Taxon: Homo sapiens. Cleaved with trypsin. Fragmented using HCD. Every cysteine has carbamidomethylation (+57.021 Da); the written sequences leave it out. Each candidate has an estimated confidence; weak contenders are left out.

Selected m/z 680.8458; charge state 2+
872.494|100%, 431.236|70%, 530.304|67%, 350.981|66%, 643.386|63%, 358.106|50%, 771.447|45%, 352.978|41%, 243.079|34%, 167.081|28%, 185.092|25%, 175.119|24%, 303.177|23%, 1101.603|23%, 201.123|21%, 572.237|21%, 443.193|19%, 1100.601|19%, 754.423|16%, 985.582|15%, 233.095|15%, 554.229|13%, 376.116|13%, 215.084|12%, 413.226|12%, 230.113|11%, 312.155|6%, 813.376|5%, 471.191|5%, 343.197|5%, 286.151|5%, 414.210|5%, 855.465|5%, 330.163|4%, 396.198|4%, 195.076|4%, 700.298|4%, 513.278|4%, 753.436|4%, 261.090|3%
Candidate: EMDITQLVQQR - secure, 99%
Mods: none | Elemental formula: C56H97N17O20S | Monoisotopic mass: 1359.6816 Da | Matched intensity: 74% | Backbone bonds with an ion: 9 of 10 | From protein: Bone morphogenetic protein 15 (BMP15, O95972) | Residues: 183-193 | Species: Homo sapiens | Observed mass: 1359.677 Da
Interpreted peaks: 175.119: y1 | 230.113: internal TQ | 233.095: a2 | 243.079: b2-H2O | 261.090: b2 | 286.151: y2-NH3 | 303.177: y2 | 312.155: internal DIT-H2O | 330.163: internal DIT | 343.197: internal ITQ | 358.106: b3-H2O | 376.116: b3 | 413.226: y3-H2O | 414.210: y3-NH3 | 431.236: y3 | 471.191: b4-H2O | 513.278: y4-NH3 | 530.304: y4 | 572.237: b5-H2O | 643.386: y5 | 700.298: b6-H2O | 754.423: y6-NH3 | 771.447: y6 | 813.376: b7-H2O | 855.465: y7-NH3 | 872.494: y7 | 985.582: y8 | 1100.601: y9 | 1101.603: y9 iso1